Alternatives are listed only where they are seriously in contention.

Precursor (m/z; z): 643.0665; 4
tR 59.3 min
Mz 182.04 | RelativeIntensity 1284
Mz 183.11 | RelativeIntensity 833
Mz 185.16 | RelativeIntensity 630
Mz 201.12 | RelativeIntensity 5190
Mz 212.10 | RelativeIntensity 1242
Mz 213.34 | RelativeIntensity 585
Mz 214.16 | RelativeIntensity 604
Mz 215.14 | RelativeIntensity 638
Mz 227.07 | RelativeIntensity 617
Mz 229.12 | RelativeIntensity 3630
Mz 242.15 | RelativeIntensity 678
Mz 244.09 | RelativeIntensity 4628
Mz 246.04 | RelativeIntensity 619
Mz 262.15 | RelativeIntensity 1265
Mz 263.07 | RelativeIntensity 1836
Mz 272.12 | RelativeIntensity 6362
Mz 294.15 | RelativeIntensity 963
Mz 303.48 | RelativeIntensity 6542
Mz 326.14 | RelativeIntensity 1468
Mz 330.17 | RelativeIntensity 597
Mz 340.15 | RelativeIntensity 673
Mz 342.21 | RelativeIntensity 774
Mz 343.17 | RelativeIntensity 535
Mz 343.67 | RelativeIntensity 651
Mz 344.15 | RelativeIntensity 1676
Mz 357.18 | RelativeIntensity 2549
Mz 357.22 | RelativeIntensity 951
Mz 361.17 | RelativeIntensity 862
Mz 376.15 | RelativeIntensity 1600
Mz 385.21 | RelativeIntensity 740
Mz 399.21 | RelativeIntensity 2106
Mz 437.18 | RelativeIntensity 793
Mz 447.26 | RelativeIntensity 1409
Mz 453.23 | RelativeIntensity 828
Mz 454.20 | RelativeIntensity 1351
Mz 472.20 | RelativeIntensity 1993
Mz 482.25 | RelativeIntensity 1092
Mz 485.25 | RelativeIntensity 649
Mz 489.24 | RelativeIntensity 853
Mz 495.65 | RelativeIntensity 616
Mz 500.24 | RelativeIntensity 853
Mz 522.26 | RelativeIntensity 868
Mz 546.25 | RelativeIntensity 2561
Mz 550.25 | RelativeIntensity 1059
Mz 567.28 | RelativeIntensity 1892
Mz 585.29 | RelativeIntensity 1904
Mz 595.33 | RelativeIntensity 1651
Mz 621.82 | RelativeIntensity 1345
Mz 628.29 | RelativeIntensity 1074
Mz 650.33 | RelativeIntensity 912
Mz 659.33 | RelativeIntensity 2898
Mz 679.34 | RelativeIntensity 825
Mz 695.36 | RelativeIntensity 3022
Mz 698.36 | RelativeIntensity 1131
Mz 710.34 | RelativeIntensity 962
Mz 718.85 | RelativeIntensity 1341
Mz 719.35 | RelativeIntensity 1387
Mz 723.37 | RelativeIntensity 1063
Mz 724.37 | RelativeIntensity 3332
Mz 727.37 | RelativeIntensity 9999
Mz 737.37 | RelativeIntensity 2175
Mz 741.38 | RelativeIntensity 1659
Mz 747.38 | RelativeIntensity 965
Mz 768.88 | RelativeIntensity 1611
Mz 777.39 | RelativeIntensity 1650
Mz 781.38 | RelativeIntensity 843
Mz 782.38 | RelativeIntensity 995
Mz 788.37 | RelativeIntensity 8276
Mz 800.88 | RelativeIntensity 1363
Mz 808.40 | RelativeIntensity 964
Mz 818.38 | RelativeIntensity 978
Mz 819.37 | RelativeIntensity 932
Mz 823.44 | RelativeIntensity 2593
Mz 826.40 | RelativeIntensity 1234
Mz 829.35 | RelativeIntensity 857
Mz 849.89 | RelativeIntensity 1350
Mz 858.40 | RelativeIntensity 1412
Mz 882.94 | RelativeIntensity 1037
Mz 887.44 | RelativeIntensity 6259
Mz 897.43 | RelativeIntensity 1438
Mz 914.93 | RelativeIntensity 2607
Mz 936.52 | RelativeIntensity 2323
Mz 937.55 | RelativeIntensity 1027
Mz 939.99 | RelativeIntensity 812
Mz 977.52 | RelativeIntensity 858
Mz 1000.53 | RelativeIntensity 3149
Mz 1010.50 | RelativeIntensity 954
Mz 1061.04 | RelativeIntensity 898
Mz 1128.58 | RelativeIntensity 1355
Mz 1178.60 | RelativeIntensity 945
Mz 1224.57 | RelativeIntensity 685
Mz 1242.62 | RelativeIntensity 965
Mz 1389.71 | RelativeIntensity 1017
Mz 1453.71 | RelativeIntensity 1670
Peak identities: y2 262.15, y3 399.21, y4 546.25, y5 659.33, y5(2+) 330.17, y6 788.37, y7 887.44, y8 1000.53, y9 1128.58, y10 1242.62, y10(2+) 621.82, y12 1453.71, y12(2+) 727.37, y12(3+) 485.25, y13(2+) 800.88, y14(2+) 858.40, y15(2+) 914.93, b3 272.12, b4 385.21, b5 500.24, b6 628.29, b7 741.38, y4-CH4SO 482.25, y5-CH4SO 595.33, y6-CH4SO 724.37, y7-CH4SO 823.44, y12-CH4SO(2+) 695.36, y12-NH3(2+) 718.85, y13-CH4SO(2+) 768.88, y14-CH4SO(2+) 826.40, y15-CH4SO(2+) 882.94, b7-H2O 723.37, internal PNN 326.14, internal DLD 344.15, internal LDQ 357.18, internal LDM[Oxidation] 376.15, internal DLDQ 472.20, internal LLDM[Oxidation] 489.24, y12-NH3(2+) iso1 719.35
Candidate peptides:
  GVDLDQLLDM[Oxidation]PNNQLVELM[Oxidation]HSR, probability 0.99
Mods: oxidation on M10 and oxidation on M19 | Theoretical neutral mass: 2568.2312 Da | Bonds covered: 17 of 21 | Source protein: 40S ribosomal protein S15 (RpS15, Q7JZW2) | Species: Drosophila melanogaster | Measured neutral mass: 2568.237 Da

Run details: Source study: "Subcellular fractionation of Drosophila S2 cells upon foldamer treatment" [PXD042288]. Source organism: Drosophila melanogaster. Cells were separated with a subcellular protein fractionation kit with an adapted MNase step, then digested by iST with SP3. Peptides were run on nanoLC C18 with a 50-min gradient and DDA on a Q Exactive HF or Orbitrap Exploris 480. Sample conditions: material: cultured cells; medium: Schneider's Drosophila medium; time: 48 h. Digestion of the proteins employed trypsin. Fragment spectra were generated by HCD and measured on Q Exactive HF.